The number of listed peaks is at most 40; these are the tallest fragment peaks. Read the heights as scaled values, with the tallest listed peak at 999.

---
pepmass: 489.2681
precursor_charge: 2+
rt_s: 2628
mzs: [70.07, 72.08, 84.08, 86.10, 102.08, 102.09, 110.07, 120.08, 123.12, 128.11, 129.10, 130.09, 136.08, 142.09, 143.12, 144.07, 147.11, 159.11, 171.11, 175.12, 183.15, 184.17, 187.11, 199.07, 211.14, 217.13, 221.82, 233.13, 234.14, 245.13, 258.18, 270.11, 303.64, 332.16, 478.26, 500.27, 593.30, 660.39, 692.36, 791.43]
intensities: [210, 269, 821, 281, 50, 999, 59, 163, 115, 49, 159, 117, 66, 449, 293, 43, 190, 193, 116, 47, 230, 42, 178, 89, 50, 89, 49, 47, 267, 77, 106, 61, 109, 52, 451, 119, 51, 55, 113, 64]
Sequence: K(cm)VVDPFSK - 0.75; alternatively something else - 0.25
Marked peaks:
y_1 147.11
y_2 234.14
y_4 478.26
y_5 593.30
y_6 692.36
y_7 791.43
b_4 500.27
y_1-H2O 129.10
y_1-NH3 130.09
a_1 159.11
a_2 258.18
internal PFS 332.16
P immonium 70.07
V immonium 72.08
K-NH3 immonium 84.08
F immonium 120.08

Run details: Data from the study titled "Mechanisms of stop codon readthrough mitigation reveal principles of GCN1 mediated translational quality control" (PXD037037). Species listed for the study: Caenorhabditis elegans and Homo sapiens. Peptides were produced with trypsin as the protease. Instrument = Q Exactive HF; fragmentation = HCD.